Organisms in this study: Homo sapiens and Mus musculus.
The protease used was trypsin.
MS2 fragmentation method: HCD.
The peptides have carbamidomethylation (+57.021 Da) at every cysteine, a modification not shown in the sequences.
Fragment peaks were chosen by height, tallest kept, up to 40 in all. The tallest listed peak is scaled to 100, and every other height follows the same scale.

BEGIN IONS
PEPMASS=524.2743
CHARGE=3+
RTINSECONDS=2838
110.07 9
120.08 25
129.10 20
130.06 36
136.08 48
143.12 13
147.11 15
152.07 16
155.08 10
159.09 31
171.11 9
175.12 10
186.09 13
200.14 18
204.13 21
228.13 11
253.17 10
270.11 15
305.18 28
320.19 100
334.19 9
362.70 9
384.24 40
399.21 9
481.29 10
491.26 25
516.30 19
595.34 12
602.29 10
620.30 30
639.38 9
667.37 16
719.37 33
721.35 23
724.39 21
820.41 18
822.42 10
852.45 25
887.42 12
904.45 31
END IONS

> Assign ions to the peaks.
  147.11 y1
  204.13 y2
  305.18 y3
  491.26 y4
  620.30 y5
  719.37 y6
  904.45 y8
  384.24 b3
  481.29 b4
  667.37 b5
  334.19 b5++
  724.39 b6
  362.70 b6++
  852.45 b7
  129.10 y1-H2O
  602.29 y5-H2O
  887.42 y8-NH3
  253.17 b2-NH3
  186.09 GQ internal
  200.14 QV-CO internal
  228.13 QV internal
  159.09 imm. W

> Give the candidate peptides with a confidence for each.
{"IRNPWGQVEWTGK": "confident, 99%"}